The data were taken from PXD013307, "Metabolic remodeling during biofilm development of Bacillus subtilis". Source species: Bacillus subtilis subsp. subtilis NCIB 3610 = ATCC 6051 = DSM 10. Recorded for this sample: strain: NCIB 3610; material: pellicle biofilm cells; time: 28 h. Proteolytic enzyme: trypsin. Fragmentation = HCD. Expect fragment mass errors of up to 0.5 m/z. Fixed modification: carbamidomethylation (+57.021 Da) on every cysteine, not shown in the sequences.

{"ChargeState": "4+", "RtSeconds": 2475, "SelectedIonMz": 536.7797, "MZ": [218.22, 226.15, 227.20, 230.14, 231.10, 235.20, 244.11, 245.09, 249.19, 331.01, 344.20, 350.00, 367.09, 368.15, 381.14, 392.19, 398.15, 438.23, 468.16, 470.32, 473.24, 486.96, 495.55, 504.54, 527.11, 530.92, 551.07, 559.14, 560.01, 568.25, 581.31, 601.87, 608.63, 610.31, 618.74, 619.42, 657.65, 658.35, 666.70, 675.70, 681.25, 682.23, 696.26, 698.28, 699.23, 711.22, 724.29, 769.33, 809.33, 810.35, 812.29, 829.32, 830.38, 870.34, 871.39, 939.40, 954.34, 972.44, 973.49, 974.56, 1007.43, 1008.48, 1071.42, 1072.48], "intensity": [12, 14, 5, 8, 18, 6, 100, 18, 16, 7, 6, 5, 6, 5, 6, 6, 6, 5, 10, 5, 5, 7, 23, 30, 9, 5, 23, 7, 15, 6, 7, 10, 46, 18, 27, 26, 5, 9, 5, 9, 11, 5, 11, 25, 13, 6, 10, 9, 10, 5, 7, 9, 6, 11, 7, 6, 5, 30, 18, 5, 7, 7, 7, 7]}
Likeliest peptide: LGINGENMVYLDLSHKDPK as its M+1 isotope
Reliability: highly likely
Not ruled out: QDIENLSKYFDFLALEAK, less likely
Theoretical neutral mass: 2142.0779 Da
Backbone bonds with an ion: 7 of 18
Measured neutral mass: 2143.090 Da (M+1 peak)
Peak identities (top candidate): 226.15 y2-H2O, 244.11 y2, 381.14 b4-NH3, 398.15 b4, 438.23 b5-NH3, 527.11 y9^2, 608.63 y10^2, 658.35 y11^2 or y17^3, 681.25 b7-NH3, 682.23 b7-NH3 M+1, 698.28 b7, 699.23 b7 M+1, 812.29 b8-NH3, 829.32 b8, 830.38 b8 M+1, 939.40 y8